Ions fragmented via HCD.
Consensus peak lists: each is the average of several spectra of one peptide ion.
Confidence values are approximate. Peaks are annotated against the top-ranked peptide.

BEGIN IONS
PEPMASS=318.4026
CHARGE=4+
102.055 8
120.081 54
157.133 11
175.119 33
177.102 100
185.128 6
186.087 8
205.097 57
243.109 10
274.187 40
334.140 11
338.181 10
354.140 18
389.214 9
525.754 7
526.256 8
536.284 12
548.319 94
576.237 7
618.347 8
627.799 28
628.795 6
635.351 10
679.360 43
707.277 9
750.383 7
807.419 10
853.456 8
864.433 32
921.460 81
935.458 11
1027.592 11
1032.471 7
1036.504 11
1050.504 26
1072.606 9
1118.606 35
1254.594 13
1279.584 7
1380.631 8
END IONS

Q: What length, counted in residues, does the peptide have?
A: 11 residues.

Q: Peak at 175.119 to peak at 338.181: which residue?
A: The distance between the peaks is 163.062, which fits the residue mass of tyrosine (Y), 163.063.

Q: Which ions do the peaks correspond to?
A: 175.119 -> y1, 338.181 -> y2, 548.319 -> y4, 205.097 -> b2, 334.140 -> b3, 576.237 -> b6, 1032.471 -> b10-CH4SO, 177.102 -> a2, 186.087 -> internal-GQ, 243.109 -> internal-GGQ, 102.055 -> immonium E, 120.081 -> immonium F

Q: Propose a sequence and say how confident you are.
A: GFEGGQM(ox)PLYR, probability 99%

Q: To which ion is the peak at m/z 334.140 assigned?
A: The ion b3 gives the peak at m/z 334.140; it corresponds to the first 3 residues (GFE), charge 1+.

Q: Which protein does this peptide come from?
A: Large ribosomal subunit protein uL15 (rplO, P02413), residues 49 to 59.